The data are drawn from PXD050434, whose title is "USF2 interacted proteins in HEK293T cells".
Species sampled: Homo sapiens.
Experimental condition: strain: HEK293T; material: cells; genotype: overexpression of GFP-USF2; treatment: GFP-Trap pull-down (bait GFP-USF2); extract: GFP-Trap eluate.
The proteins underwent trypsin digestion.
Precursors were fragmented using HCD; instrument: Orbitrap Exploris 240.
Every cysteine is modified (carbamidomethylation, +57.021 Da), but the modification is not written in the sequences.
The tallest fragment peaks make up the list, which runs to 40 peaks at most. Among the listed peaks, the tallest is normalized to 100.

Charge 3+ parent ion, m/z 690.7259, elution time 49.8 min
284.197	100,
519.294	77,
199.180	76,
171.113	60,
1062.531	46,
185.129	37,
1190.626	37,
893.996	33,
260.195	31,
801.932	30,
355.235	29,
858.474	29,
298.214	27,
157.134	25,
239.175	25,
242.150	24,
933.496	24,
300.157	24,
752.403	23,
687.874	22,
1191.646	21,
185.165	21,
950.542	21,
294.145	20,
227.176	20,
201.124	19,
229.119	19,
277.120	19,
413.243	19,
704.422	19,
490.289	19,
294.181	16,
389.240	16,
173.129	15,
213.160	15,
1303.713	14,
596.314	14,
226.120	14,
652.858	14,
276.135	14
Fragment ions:
ion	m/z
y2	260.195
y3	389.240
y4	490.289
y6	704.422
y8	933.496
y9	1062.531
y10	1190.626
y11	1303.713
y12²⁺	687.874
y13²⁺	752.403
y14²⁺	801.932
y15²⁺	858.474
y16²⁺	893.996
y17²⁺	950.542
b2	171.113
b3	284.197
b4	355.235
int LA-CO	157.134
int LA	185.129
int LV-CO	185.165
int IL-CO	199.180
int VE-CO	201.124
int LV	213.160
int IL	227.176
int VE	229.119
int ILA	298.214
int VEA	300.157
int ALVE	413.243
Proposed sequence: GILALVEALKENDTLTEIK
Chance of being right: 99%
Lower-ranked matches: none found
Modifications: none
Formula: C92H160N22O31
Theoretical neutral mass: 2069.1620 Da
Error: -3.0 ppm
Explained intensity: 76%
Cleavages seen: 14 of 18
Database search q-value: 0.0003
Source protein: Tropomodulin-2 (TMOD2, Q9NZR1)
Position in protein: 270-288
Protein's organism: Homo sapiens
Neutral mass: 2069.156 Da
Termini: one end was not made by the enzyme
Order not fixed by the main ion series: G1-I2, N12-D13, T14-L15, I18-K19